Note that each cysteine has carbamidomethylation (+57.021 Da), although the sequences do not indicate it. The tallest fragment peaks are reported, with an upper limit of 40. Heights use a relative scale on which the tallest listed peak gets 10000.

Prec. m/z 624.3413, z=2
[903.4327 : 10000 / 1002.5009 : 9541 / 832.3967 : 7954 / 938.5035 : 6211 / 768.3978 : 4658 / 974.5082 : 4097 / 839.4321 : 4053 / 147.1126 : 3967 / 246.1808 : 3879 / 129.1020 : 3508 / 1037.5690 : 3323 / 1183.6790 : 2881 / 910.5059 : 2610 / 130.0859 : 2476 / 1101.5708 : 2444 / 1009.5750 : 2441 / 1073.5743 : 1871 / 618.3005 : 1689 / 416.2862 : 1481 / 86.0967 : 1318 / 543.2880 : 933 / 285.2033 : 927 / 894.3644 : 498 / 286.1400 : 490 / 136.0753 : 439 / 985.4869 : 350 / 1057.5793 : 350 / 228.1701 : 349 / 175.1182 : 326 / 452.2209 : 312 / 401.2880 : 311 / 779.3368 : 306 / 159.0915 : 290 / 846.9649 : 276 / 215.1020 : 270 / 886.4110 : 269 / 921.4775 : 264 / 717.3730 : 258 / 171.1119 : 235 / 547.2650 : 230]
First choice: RGVM(+15.99)SAVDAVVK
P(correct): 99%
Close rivals: none found
Mods: oxidation on M4
Formula: C52H94N16O17S
Calculated monoisotopic mass: 1246.6704 Da
Explained intensity: 85%
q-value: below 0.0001
Precursor neutral mass: 1246.668 Da
Fragment ions: 903.4327 (b9), 1002.5009 (b10), 832.3967 (b8), 938.5035 (b10-CH4SO), 768.3978 (b8-CH4SO), 974.5082 (a10), 839.4321 (b9-CH4SO), 147.1126 (y1), 246.1808 (y2), 129.1020 (y1-H2O), 1037.5690 (b11-CH4SO), 130.0859 (y1-NH3), 1101.5708 (b11), 1073.5743 (y11-H2O), 618.3005 (b6), 416.2862 (y4), 285.2033 (a3), 286.1400 (int AVD), 228.1701 (y2-H2O), 452.2209 (b9++), 215.1020 (int VD), 886.4110 (b9-NH3), 717.3730 (b7), 171.1119 (int AV), 547.2650 (b5)

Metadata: Sample species: Schistosoma mansoni. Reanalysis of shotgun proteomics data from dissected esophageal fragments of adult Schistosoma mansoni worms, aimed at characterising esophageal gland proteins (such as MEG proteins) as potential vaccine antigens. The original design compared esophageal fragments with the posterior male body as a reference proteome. The proteins had been digested by trypsin. Acquisition was done on Q Exactive HF.